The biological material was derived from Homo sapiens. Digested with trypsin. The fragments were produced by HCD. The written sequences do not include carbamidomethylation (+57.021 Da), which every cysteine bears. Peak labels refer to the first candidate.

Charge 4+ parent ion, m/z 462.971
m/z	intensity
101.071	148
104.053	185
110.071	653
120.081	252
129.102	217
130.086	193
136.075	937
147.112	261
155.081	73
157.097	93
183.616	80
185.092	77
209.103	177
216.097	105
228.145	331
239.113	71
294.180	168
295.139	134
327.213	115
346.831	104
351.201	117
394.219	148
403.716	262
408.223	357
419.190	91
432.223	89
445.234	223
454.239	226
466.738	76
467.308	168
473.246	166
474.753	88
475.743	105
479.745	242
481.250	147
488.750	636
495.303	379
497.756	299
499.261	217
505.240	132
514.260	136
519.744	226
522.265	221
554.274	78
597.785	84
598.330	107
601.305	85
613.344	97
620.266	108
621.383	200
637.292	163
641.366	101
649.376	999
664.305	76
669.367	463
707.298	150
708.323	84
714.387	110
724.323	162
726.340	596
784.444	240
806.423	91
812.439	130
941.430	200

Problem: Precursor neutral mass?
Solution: The expression (m/z − 1.00728) × 4 evaluates to 1847.855 Da.

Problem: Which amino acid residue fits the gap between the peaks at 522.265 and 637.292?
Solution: For a gap of 115.027, the match is aspartate (D), with residue mass 115.027.

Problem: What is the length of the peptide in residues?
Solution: 18 residues in total.

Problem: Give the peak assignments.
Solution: 147.112 y(1) +K; 294.180 y(2) +F; 351.201 y(3) +G; 408.223 y(4) +G; 522.265 y(5) +N; 637.292 y(6) +D; 724.323 y(7) +S; 228.145 b(2) +RA; 499.261 b(5) +PSS; 598.330 b(6) +V; 669.367 b(7) +A; 806.423 b(8) +H; 403.716 b(8)++; 454.239 b(9)++ +T; 497.756 b(10)++ +S; 664.305 b(13)++ +MSD; 129.102 y(1)-H2O; 130.086 y(1)-NH3; 505.240 y(5)-NH3; 620.266 y(6)-NH3; 707.298 y(7)-NH3; 394.219 b(4)-H2O; 481.250 b(5)-H2O; 445.234 b(9)-H2O++; 488.750 b(10)-H2O++; 554.274 b(11)-H2O++; 597.785 b(12)-H2O++; 157.097 PS-CO internal; 185.092 PS internal; 209.103 AH internal; 239.113 HT internal; 104.053 imm(M); 110.071 imm(H); 120.081 imm(F)

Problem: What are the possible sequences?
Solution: RAPSSVAHTSMSDNGGFK
Match probability: 99%
Likely also present: GIRPAPGYPSQPDHTEK/4 at m/z 463.24, with 327.213 b(3); 495.303 b(5); 514.260 y(4); 649.376 b(7); 726.340 y(6); 812.439 b(8); 941.430 y(8)